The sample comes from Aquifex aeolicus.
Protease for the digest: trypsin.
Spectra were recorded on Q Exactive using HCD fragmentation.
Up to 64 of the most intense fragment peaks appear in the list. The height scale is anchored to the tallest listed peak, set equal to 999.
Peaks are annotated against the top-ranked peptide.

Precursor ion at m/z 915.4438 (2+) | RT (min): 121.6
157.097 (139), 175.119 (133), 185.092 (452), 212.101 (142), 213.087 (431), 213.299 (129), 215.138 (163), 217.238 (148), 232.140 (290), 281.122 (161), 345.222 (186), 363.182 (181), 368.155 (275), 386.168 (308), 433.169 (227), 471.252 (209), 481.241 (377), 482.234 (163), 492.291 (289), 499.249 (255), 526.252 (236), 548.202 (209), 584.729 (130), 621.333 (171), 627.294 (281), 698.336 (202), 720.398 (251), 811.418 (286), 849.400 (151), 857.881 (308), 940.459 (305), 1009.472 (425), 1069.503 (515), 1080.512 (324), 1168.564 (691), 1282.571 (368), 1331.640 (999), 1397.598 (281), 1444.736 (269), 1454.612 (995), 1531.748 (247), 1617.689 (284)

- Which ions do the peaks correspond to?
  a2 157.097, b2 185.092, internal PN 212.101, b3-H2O 281.122, y3 363.182, b4-H2O 368.155, b4 386.168, a5 471.252, b5-H2O 481.241, b5-NH3 482.234, b5 499.249, y4 526.252, y5 627.294, y6 698.336, y7 811.418, y8 940.459, y9 1069.503, y10 1168.564, y11 1331.640, y12 1444.736, y13 1531.748

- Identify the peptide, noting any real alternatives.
  SPNSLYVEELATYSEK
Posterior probability: 0.99
Probably mixed in: DPYGDSDAC(+57.02)EVEFLGR, charge 2, m/z 915.39; its peaks: y1 175.119, b2 213.087, y2 232.140, y3 345.222, b4 433.169, y4 492.291, y5 621.333, y6 720.398, y8 1009.472, y9 1080.512, y11 1282.571, y12 1397.598, y13 1454.612, y14 1617.689